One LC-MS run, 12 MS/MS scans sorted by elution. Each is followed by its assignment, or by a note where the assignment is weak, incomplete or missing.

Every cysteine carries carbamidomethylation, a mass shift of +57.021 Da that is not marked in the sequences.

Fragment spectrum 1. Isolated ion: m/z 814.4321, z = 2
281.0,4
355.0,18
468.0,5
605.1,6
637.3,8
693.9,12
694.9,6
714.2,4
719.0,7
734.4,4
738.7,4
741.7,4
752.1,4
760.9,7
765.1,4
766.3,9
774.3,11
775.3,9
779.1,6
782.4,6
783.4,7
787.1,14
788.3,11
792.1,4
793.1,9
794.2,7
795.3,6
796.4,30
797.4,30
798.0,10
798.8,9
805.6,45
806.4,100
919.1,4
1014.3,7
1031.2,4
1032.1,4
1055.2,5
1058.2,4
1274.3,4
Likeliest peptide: QLLGGGANVVNHGYTK
Match confidence: probable, 90%
Other contenders: n/a
Mods: none | Elemental formula: C71H114N22O22 | Calculated monoisotopic mass: 1626.8478 Da | Precursor neutral mass: 1626.850 Da | Peptide ends: one end was not made by the enzyme
Assigned peaks:
355.0: b3
468.0: y4
605.1: y5
637.3: y13²⁺
693.9: y14²⁺
719.0: y6
782.4: a9
792.1: b9-H2O
793.1: b9-NH3
805.6: parent-H2O²⁺
806.4: parent-NH3²⁺
1014.3: y9-NH3

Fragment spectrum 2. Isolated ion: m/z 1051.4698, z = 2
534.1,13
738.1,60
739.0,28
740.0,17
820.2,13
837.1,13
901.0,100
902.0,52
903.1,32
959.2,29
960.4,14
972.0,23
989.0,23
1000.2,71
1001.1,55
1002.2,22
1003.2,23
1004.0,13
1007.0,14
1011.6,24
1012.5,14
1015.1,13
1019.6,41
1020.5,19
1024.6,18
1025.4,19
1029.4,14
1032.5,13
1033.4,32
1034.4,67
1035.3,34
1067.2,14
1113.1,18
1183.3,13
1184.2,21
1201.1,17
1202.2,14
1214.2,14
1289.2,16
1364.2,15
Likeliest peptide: IASSNGNDETIVYGM[Oxidation]AQCR
Match confidence: likely, 80%
Other contenders: n/a
Precursor neutral mass: 2100.925 Da
Assigned peaks:
534.1: y4
738.1: y6
739.0: y6 M+1
901.0: y7
902.0: y7 M+1
959.2: y17²⁺
972.0: b10-NH3
989.0: b10
1000.2: y8
1001.1: y8 M+1
1113.1: y9
1183.3: b12-H2O
1184.2: b12-NH3
1201.1: b12
1202.2: b12 M+1
1214.2: y10
1364.2: b13

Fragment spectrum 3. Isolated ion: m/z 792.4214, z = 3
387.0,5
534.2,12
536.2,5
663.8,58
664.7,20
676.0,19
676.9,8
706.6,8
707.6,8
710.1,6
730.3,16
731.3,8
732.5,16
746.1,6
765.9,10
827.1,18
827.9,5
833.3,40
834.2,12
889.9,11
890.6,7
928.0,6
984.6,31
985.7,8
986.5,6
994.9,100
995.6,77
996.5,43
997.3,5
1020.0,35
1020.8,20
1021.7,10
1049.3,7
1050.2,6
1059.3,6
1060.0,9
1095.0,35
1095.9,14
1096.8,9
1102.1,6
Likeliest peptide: SVAEPLLSDLPSVPRPEEPQSK
Match confidence: probable, 90%
Other contenders: n/a
Mods: none | Elemental formula: C104H171N27O36 | Calculated monoisotopic mass: 2374.2380 Da | Precursor neutral mass: 2374.242 Da
Assigned peaks:
534.2: y9²⁺
663.8: y18³⁺
676.0: y12²⁺
732.5: y13²⁺
833.3: y15²⁺
889.9: y16²⁺
994.9: y18²⁺
1060.0: y19²⁺
1095.0: y20²⁺

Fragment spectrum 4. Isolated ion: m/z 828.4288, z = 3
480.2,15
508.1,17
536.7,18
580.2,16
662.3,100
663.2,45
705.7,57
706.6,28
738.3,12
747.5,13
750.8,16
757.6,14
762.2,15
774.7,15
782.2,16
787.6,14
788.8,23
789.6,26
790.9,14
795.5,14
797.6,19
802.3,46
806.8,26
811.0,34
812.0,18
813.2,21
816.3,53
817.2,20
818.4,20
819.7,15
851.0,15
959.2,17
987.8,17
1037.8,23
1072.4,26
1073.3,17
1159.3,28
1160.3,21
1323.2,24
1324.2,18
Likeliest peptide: IAAAPSHVVILSPNNFDEVVM[Oxidation]DK via the M+1 peak
Match confidence: probable, 90%
Other contenders: n/a
Mods: oxidation on M21 | Elemental formula: C110H176N28O35S | Calculated monoisotopic mass: 2481.2574 Da | Precursor neutral mass: 2482.265 Da (M+1 peak)
Assigned peaks:
480.2: b10²⁺
508.1: y4
536.7: b11²⁺
580.2: b12²⁺
662.3: y11²⁺
705.7: y12²⁺
762.2: y13²⁺
816.3: b16²⁺
851.0: y7
959.2: b10
987.8: b19²⁺
1037.8: b20²⁺
1072.4: b11
1073.3: b11 M+1
1159.3: b12
1160.3: b12 M+1
1323.2: y11
1324.2: y11 M+1

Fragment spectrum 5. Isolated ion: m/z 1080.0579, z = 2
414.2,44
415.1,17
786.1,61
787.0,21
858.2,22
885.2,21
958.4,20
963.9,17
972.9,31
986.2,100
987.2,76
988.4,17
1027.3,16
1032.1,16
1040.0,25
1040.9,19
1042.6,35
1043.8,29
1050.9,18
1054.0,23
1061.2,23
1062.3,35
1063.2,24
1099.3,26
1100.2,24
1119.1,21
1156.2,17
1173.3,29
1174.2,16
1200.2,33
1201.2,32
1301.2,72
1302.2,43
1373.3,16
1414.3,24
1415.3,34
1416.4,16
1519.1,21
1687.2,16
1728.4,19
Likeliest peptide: VDTNSN[Deamidated]LLTTITVDDAAPGLK
Match confidence: possible, 50%
Other contenders: VDTN[Deamidated]SNLLTTITVDDAAPGLK, unlikely, 35%
Precursor neutral mass: 2158.101 Da
Assigned peaks (first sequence):
414.2: y4
415.1: y4 M+1
786.1: y8
787.0: y8 M+1
858.2: b8
885.2: y9
963.9: y19-H2O²⁺
972.9: y19²⁺
986.2: y10
987.2: y10 M+1
1099.3: y11
1156.2: b11-NH3
1173.3: b11
1174.2: b11 M+1
1200.2: y12
1301.2: y13
1302.2: y13 M+1
1373.3: b13
1414.3: y14

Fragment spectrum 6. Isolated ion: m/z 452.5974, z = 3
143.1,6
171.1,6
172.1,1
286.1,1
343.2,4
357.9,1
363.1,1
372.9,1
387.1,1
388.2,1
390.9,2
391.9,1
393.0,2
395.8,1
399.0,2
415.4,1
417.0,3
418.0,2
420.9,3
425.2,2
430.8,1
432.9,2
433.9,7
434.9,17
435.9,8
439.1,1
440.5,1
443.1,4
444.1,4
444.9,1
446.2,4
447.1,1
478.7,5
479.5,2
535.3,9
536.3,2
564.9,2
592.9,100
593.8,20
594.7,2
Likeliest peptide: GLDIVDVLFVHK via the M+1 peak
Match confidence: possible, 50%
Other contenders: n/a
Precursor neutral mass: 1354.770 Da (M+1 peak)
Assigned peaks:
171.1: b2
478.7: y8²⁺
535.3: y9²⁺
592.9: y10²⁺

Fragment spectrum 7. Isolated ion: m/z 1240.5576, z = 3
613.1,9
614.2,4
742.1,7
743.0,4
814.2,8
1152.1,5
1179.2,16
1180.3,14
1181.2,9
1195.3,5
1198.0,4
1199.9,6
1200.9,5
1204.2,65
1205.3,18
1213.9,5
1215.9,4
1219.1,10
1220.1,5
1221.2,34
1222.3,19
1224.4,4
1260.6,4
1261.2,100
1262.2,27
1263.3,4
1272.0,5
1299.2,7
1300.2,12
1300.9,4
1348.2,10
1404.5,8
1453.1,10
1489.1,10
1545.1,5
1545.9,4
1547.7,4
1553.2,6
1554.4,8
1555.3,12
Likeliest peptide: EVDPSTGEAEEDGVEDEYQLEELEIVAADYM[Oxidation]VK via the M+2 peak
Match confidence: possible, 60%
Other contenders: n/a
Precursor neutral mass: 3718.651 Da (M+2 peak)
Assigned peaks:
1152.1: y19²⁺
1221.2: y21-H2O²⁺
1453.1: b26²⁺
1489.1: b27²⁺
1545.1: y27²⁺

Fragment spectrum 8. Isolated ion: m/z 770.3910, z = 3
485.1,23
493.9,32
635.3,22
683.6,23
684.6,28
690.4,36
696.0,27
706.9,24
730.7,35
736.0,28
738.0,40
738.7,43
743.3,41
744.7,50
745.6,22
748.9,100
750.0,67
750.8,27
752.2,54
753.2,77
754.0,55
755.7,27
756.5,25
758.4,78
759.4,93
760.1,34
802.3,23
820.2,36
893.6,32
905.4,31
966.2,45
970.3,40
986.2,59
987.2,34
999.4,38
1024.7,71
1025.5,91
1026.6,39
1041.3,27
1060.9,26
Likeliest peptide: FLDM[Oxidation]FGDVVLGIPHSLFEEK
Match confidence: likely, 65%
Other contenders: n/a
Precursor neutral mass: 2308.151 Da
Assigned peaks:
635.3: y11²⁺
752.2: y6

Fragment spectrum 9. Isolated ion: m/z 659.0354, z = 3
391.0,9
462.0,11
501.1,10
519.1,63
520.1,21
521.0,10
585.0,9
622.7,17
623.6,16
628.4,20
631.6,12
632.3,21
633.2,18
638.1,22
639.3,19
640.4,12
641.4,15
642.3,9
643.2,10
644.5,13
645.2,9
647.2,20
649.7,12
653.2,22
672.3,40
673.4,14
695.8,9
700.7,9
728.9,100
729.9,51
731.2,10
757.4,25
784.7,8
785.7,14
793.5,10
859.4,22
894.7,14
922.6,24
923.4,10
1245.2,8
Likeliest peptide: TTIVGLIFQDGVVLGADTR
Match confidence: probable, 90%
Other contenders: n/a
Mods: none | Elemental formula: C88H147N23O28 | Calculated monoisotopic mass: 1974.0786 Da | Precursor neutral mass: 1974.084 Da | Peptide ends: one end was not made by the enzyme
Assigned peaks:
391.0: y3
519.1: y5
520.1: y5 M+1
632.3: y6
653.2: parent-H2O³⁺
672.3: b13²⁺
695.8: y13²⁺
728.9: b14²⁺
731.2: y7
757.4: b15²⁺

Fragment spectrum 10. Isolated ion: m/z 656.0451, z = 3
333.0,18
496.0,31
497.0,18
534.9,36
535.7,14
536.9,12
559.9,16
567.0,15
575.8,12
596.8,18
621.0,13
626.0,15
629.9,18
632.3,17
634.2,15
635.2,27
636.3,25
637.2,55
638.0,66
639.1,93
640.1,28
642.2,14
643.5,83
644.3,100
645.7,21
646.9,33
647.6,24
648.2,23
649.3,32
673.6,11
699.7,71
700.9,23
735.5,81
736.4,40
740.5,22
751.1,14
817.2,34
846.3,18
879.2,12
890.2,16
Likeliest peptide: QLALLYLATVQAIAYGTR via the M+1 peak
Match confidence: probable, 90%
Other contenders: n/a
Mods: none | Elemental formula: C91H149N23O25 | Calculated monoisotopic mass: 1964.1095 Da | Precursor neutral mass: 1965.113 Da (M+1 peak)
Assigned peaks:
496.0: y4
534.9: b10-H2O²⁺
575.8: y11²⁺
632.3: y12²⁺
643.5: b12²⁺
699.7: b13²⁺
735.5: b14²⁺
817.2: b15²⁺

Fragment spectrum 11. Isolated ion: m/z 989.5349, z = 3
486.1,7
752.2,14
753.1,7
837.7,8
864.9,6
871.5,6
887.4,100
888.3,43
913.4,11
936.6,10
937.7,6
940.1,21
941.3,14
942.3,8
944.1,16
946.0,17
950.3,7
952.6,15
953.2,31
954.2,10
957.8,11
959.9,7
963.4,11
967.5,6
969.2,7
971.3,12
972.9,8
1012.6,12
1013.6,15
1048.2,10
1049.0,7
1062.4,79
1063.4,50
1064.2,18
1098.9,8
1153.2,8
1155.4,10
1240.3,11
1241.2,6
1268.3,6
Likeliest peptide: VGLVAPIDVVVPPGNTGLDPSQTSFFQVL
Match confidence: possible, 60%
Other contenders: n/a
Precursor neutral mass: 2965.583 Da
Assigned peaks:
963.4: b10
969.2: y8
1062.4: b11
1153.2: y10
1268.3: y11

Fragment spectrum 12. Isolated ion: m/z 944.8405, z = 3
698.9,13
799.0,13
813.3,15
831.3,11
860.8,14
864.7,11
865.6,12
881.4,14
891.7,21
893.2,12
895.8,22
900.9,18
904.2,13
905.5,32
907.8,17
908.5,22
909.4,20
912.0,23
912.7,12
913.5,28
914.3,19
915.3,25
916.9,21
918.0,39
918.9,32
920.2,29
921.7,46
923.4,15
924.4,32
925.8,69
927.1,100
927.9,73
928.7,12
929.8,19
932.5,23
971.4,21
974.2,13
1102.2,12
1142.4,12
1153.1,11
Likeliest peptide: AAGM[Oxidation]ALETLAGVISLASADVDQSLIGTLK via the M+1 peak
Match confidence: unlikely, 25%
Other contenders: n/a
Precursor neutral mass: 2831.500 Da (M+1 peak)
Assigned peaks:
929.8: b20²⁺

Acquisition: Digestion of the proteins employed trypsin. Frag. method: CID. Fragment tolerance: 0.5 m/z.